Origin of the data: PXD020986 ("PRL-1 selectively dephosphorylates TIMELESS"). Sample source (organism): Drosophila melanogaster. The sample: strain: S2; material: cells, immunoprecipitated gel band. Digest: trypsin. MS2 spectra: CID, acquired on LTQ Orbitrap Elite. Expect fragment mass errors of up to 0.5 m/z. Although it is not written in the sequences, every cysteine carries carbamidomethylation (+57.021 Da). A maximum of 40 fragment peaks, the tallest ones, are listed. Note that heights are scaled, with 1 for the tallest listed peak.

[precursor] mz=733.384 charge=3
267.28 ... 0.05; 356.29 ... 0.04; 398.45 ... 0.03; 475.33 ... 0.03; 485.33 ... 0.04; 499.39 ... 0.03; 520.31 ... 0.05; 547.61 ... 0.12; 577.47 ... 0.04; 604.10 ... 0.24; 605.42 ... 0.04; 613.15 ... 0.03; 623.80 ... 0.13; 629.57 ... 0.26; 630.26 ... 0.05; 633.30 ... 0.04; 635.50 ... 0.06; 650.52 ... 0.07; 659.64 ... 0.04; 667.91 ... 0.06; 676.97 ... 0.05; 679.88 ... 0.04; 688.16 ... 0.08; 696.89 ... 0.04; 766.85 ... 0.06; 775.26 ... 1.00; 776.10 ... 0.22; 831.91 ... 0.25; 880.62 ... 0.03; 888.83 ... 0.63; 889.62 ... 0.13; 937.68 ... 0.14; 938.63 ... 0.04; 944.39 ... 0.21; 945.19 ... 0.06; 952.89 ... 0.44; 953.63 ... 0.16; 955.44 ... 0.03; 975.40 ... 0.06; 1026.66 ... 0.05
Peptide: FFQNILTQLRPEPEYFR (confident)
Formula: C104H152N26O27
Calculated monoisotopic mass: 2197.1320 Da
Protein: Sponge, isoform E (spg, Q9VAS8)
Location: 1322-1338
Species: Drosophila melanogaster
Precursor neutral mass: 2197.130 Da
Fragment assignments: {"267.28": "a2", "356.29": "y5 2+", "485.33": "y3", "520.31": "b4-NH3", "547.61": "y8 2+", "604.10": "y9 2+", "629.57": "y15-H2O 3+", "633.30": "b5-NH3", "650.52": "b5", "667.91": "y10 2+", "679.88": "b11 2+", "775.26": "y12 2+", "831.91": "y13 2+", "888.83": "y14 2+", "937.68": "y7", "938.63": "y7 13C", "952.89": "y15 2+"}